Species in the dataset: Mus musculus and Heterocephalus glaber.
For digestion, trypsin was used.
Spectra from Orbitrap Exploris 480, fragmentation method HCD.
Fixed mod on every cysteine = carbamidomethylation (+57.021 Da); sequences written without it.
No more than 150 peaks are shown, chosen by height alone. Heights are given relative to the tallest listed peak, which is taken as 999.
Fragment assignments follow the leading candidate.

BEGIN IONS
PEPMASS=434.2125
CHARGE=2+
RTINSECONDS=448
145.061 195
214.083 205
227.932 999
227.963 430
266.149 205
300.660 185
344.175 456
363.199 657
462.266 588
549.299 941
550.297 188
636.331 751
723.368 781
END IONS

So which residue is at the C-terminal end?
Arginine [R].

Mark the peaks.
549.299: y5
723.368: y7
636.331: y6
363.199: y3
462.266: y4
266.149: y5-H2O^2+
214.083: b3-H2O
145.061: b2

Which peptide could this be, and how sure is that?
GSSSSVTSR
P(correct): 0.99

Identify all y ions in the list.
y3, y4, y5, y6 and y7.